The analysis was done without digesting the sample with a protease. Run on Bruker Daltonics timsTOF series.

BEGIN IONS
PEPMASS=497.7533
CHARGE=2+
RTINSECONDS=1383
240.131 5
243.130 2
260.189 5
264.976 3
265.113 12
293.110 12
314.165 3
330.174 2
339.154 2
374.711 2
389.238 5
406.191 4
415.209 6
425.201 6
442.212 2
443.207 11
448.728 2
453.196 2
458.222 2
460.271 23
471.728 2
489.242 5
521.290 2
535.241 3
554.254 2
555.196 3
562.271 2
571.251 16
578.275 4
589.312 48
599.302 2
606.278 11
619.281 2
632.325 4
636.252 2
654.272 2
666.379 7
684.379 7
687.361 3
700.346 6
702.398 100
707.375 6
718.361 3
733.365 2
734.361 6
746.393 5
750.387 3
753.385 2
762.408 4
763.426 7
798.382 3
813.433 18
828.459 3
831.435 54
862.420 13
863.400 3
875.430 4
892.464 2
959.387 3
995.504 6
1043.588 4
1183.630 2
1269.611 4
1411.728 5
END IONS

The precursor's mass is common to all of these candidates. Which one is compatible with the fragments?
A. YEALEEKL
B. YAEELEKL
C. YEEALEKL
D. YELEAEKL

Which one? D, YELEAEKL. Matched b and y ions per candidate: 7 for A, 5 for B, 7 for C and 11 for D.

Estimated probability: 99%
Annotation: 702.398 is y6, 831.435 is y7, 589.312 is y5, 460.271 is y4, 813.433 is y7-H2O, 293.110 is b2, 265.113 is a2, 443.207 is int. ELEA, 606.278 is b5, 684.379 is y6-H2O, 489.242 is precursor-NH3++, 260.189 is y2, 389.238 is y3, 578.275 is a5, 406.191 is b3, 535.241 is b4, 314.165 is int. LEA, 863.400 is b7, 458.222 is int. EAEK, 243.130 is int. EL